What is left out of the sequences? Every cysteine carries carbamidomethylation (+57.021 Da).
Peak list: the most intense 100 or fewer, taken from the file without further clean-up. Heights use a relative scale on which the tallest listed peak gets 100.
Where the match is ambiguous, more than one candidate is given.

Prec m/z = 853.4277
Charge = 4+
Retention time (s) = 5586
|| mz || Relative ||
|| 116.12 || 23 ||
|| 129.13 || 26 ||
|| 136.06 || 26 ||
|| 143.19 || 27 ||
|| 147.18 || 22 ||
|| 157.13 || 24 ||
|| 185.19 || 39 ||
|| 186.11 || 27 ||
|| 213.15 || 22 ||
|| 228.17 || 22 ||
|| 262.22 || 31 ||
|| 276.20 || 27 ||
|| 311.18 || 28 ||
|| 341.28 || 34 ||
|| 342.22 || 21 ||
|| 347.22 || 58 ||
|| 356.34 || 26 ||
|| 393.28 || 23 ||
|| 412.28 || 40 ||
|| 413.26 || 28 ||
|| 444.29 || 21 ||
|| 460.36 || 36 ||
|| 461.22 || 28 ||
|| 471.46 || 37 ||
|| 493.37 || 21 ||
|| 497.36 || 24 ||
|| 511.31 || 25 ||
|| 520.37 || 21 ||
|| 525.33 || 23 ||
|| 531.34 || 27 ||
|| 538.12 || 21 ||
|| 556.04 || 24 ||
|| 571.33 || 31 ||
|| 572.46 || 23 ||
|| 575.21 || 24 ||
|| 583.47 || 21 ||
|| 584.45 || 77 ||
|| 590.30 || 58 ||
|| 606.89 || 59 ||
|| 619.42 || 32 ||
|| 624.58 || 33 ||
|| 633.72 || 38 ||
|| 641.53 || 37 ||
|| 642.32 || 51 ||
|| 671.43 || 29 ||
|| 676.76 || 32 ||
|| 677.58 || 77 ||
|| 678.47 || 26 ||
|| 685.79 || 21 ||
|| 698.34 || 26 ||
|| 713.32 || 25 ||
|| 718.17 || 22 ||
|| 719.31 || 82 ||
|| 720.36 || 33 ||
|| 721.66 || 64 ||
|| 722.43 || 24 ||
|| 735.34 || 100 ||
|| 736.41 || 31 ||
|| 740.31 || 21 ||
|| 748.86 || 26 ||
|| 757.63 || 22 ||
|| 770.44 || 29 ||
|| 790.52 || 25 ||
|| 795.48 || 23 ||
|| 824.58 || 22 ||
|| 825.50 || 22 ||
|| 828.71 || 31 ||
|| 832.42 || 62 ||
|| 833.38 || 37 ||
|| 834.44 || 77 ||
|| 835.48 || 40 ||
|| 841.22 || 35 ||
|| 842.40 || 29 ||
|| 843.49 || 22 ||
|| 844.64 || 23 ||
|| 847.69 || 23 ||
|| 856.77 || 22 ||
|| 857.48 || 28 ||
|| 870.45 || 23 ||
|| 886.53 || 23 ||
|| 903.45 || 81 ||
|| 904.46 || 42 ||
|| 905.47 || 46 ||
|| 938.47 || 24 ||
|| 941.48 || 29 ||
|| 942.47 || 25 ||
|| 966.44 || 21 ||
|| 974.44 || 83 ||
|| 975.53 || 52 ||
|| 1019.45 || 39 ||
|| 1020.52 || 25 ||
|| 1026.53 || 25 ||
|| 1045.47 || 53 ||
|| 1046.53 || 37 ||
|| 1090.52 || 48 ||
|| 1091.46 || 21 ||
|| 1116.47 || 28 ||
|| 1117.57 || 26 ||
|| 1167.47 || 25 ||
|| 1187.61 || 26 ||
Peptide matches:
1) TPGHPEVGYTAGVETTTGPLGQGIANAVGM(+15.99)AIAEK [secure]
Modified residues: oxidation on M30
Molecular formula: C147H236N40O51S
Monoisotopic mass: 3409.6824 Da
Error: -0.2 ppm
Measured neutral mass: 3409.682 Da
Order not shown by the fragments: T1-H4, P5-E6, V7-Y9, T16-G18, P19-I24, G29-M30
Explained peaks:
mz,ion
129.13,y(1)-H2O
136.06,imm. Y
147.18,y(1)
228.17,a(3)
276.20,y(2)
347.22,y(3)
393.28,b(4)
460.36,y(4)
520.37,b(10)++
531.34,y(5)
556.04,b(11)++
584.45,b(12)++
619.42,b(6)
633.72,b(13)++
698.34,b(14)++
735.34,y(7)
736.41,y(7) iso1
748.86,b(15)++
828.71,y(17)++
834.44,y(8)
835.48,y(8) iso1
905.47,y(9)
938.47,b(9)
1019.45,y(10)
1020.52,y(10) iso1
1090.52,y(11)
1091.46,y(11) iso1
1167.47,b(12)
1187.61,b(25)-H2O++

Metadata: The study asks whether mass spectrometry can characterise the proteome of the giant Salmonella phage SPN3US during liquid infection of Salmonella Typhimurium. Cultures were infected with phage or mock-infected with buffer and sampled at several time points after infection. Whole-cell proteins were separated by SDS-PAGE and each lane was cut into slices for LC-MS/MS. Recorded for this sample: organism: Salmonella enterica serovar Typhimurium; material: cells; medium: M9CA medium with glucose. Digestion of the proteins employed trypsin. Instrument of acquisition: Orbitrap Fusion Lumos. MS2 resolution: low (0.5 m/z tolerance).